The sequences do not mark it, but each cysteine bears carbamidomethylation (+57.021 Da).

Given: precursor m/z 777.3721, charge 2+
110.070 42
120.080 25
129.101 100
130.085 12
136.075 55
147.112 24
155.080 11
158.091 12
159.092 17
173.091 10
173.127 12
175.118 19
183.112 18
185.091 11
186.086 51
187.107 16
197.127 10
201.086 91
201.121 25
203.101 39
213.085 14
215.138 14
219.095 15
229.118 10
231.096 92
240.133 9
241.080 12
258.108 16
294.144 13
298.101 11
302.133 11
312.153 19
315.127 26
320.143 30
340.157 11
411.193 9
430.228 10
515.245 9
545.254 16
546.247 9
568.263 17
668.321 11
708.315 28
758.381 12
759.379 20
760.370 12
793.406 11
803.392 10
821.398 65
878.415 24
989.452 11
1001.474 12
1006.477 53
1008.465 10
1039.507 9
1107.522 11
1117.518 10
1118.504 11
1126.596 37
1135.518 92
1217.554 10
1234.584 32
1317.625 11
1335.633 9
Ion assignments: 1135.518 [b10] | 231.096 [TE internal] | 201.086 [y2-H2O] | 821.398 [b7] | 136.075 [immonium Y] | 1006.477 [b9] | 186.086 [GQ internal] | 203.101 [TE-CO internal] | 1234.584 [b11] | 320.143 [y3] | 708.315 [b6] | 315.127 [GQE internal] | 201.121 [VT internal] | 878.415 [b8] | 183.112 [VT-H2O internal] | 568.263 [b10²⁺] | 545.254 [b5] | 258.108 [QE internal] | 219.095 [y2] | 213.085 [TE-H2O internal] | 173.127 [VT-CO internal] | 158.091 [GQ-CO internal] | 793.406 [a7] | 989.452 [b9-NH3] | 302.133 [y3-H2O] | 668.321 [b12²⁺] | 1317.625 [b12-H2O] | 1107.522 [a10] | 155.080 [TA-H2O internal] | 803.392 [b7-H2O] | 229.118 [EV internal] | 430.228 [b4] | 1217.554 [b11-NH3] | 173.091 [TA internal] | 1335.633 [b12]
Candidate sequences:
* KTAEDYLGQEVTEA, 0.99
Elemental formula: C66H104N16O27; Calculated mass: 1552.7257 Da; Matched intensity: 65%; Backbone bonds with an ion: 9 of 13; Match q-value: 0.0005; Neutral mass: 1552.730 Da; Termini: one end was not made by the enzyme; Order not fixed by the main ion series: K1-E4, E13-A14

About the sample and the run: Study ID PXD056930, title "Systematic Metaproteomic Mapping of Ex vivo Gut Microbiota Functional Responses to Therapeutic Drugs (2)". Recorded for this sample: organism: human gut metagenome; material: feces (ex vivo cultured gut microbiota). The sample was digested using trypsin. Acquired on Orbitrap Exploris 480 with HCD.